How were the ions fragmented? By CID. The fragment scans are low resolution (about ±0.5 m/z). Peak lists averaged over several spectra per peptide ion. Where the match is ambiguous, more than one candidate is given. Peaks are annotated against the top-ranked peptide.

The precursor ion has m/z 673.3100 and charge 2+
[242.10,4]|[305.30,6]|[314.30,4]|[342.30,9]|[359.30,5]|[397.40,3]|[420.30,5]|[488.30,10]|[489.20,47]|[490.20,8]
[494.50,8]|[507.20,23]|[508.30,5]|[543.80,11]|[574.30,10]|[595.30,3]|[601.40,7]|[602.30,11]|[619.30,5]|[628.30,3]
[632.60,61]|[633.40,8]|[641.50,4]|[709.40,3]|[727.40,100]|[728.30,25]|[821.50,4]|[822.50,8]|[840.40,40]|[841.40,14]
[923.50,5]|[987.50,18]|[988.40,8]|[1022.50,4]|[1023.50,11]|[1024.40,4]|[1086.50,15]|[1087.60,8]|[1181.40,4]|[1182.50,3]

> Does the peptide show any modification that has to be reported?
Yes, modified as follows: oxidation on M4.

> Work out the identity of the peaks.
242.10 (b2-H2O), 305.30 (y3), 342.30 (b3-NH3), 359.30 (b3), 420.30 (y4), 488.30 (b4-H2O), 489.20 (b4-NH3), 507.20 (y5), 508.30 (y5 iso1), 543.80 (y10²⁺), 601.40 (b5-H2O), 602.30 (b5-NH3), 619.30 (b5), 709.40 (y7-H2O), 727.40 (y7), 728.30 (y7 iso1), 821.50 (b7-H2O), 840.40 (y8), 841.40 (y8 iso1), 987.50 (y9), 988.40 (y9 iso1), 1023.50 (b9-H2O), 1086.50 (y10), 1087.60 (y10 iso1), 1181.40 (b11-H2O)

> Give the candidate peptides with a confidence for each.
QMVM[Oxidation]IGYSDSAK, probability 0.99

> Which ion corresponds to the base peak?
What appears at m/z 727.40 is y7, namely the last 7 residues (GYSDSAK), charge 1+.

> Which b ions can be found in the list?
b3 and b5.